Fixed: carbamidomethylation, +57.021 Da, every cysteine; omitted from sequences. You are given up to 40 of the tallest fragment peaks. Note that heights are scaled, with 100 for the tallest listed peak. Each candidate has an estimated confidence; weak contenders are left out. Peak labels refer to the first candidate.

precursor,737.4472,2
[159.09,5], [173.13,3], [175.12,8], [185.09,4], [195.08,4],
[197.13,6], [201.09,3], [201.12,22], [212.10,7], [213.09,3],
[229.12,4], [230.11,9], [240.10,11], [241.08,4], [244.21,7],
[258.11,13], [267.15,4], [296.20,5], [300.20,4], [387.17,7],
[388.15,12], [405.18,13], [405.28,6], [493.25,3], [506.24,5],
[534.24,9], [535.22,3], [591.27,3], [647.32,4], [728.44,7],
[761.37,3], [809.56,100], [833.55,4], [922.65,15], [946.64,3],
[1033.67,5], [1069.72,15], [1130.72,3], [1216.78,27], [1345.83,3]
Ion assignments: 175.12 is y1; 197.13 is int. PV; 230.11 is a2; 240.10 is b2-18; 241.08 is b2-17; 258.11 is b2; 296.20 is int. PVV; 387.17 is b3-18; 388.15 is b3-17; 405.18 is b3; 405.28 is y7^2+; 534.24 is b4-18; 535.22 is b4-17; 647.32 is b5-18; 728.44 is parent-18^2+; 809.56 is y7; 922.65 is y8; 1069.72 is y9; 1216.78 is y10; 1345.83 is y11
Call: QEFFIPVVLLLR
Confidence in the match: confident, 99%
Competing matches: none close
Mods: none | Molecular formula: C73H116N16O16 | Theoretical neutral mass: 1472.8755 Da | Mass error: +2.9 ppm | Intensity explained: 74% | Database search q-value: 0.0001 | Protein match: DNA-directed RNA polymerase subunit beta (EHI_186020, C4MAB3) | Species: Entamoeba histolytica | Residues whose order the peaks leave open: P6-L11

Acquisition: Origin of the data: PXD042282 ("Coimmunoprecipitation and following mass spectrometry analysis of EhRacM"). Sample species: Entamoeba histolytica HM-1:IMSS. The sample: strain: HM-1:IMSS; material: trophozoites; genotype: empty vector (pEhEx-HA mock); treatment: DSP crosslinking; medium: BIS medium; extract: anti-HA co-immunoprecipitation eluate. Peptides were generated by digestion with trypsin. Analysis was carried out on Orbitrap Fusion Lumos.